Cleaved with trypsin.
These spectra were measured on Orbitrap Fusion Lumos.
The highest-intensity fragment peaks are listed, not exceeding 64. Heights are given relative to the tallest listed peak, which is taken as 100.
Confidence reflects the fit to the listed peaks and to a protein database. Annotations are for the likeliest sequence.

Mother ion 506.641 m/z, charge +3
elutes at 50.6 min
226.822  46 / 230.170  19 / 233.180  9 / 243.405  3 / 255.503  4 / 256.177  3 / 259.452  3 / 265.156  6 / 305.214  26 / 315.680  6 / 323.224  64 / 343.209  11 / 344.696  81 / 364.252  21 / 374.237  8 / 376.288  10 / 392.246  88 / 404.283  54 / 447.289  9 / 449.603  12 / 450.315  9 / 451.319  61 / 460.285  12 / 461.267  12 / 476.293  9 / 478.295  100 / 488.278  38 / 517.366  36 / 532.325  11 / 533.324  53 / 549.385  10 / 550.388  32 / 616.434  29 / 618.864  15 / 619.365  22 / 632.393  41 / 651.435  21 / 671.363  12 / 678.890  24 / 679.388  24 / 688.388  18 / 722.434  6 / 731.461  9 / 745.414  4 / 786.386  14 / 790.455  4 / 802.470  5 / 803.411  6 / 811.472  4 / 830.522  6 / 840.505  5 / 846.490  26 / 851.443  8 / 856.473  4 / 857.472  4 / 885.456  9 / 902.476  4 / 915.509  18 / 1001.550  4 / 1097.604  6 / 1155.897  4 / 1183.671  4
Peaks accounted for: [(305.214, "whole tag"), (343.209, "internal SVR"), (344.696, "y7++"), (376.288, "a1"), (404.283, "b1"), (517.366, "b2"), (616.434, "b3"), (671.363, "y7-NH3"), (688.388, "y7"), (786.386, "y8-NH3"), (803.411, "y8"), (830.522, "b5"), (885.456, "y9-NH3"), (902.476, "y9"), (1001.550, "y10"), (1097.604, "y11-NH3")]
Candidate peptides:
  (+304.21)-VLVVDGGGSVRR 90%
Modifications: a TMTpro tag on the N-terminus; Elemental formula: C59[13C]7H117N19[15N]2O19; Calculated monoisotopic mass: 1516.9010 Da; Matched intensity: 27%; Bonds covered: 5 of 11; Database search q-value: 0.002; Neutral mass: 1516.901 Da